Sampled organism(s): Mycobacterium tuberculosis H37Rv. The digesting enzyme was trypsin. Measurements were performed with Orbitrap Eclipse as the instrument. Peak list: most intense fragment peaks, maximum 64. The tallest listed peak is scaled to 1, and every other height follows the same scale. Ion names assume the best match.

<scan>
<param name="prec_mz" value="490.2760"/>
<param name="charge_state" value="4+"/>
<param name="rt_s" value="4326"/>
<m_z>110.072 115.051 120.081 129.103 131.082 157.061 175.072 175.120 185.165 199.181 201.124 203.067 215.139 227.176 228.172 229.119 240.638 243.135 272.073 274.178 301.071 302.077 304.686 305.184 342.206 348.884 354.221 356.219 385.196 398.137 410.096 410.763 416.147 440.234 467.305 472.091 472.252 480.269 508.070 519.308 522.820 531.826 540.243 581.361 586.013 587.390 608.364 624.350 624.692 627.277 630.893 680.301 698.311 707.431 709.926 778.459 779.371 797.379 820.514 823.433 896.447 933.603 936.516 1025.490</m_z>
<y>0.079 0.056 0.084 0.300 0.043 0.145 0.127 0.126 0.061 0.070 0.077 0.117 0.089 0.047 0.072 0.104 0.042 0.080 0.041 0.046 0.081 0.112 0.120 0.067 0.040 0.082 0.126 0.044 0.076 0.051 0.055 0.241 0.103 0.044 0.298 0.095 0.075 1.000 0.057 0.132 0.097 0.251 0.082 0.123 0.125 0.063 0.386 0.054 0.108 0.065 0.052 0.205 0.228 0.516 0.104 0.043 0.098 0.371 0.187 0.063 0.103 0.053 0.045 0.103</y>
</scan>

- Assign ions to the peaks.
  110.072,Imm-H
175.072,a2
175.120,y1
199.181,int II-CO
201.124,int SL
203.067,b2
215.139,int EI-CO
227.176,int II
228.172,int VK
229.119,int VE
240.638,y4++
243.135,int EI
274.178,y7+++
304.686,y5++
342.206,int VEI
354.221,y6++
356.219,int EII
410.763,y7++
467.305,y8++
480.269,y4
519.308,y14+++
522.820,y9-H2O++
531.826,y9++
540.243,b5
581.361,y10++
586.013,y16+++
608.364,y5
624.350,y17+++
627.277,b6
630.893,y11++
680.301,b7-H2O
698.311,b7
707.431,y6
709.926,y13++
778.459,y14++
779.371,b8-H2O
797.379,b8
820.514,y7
896.447,b9
933.603,y8
1025.490,b10

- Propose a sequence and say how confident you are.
  SDSLHSAVVEIIVKPHAR [firm]

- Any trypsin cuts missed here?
  Missed cleavages: none.

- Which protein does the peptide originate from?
  Iron-sulfur cluster assembly SufBD family protein Rv1461 (Rv1461, P9WFP7), residues 619 to 636.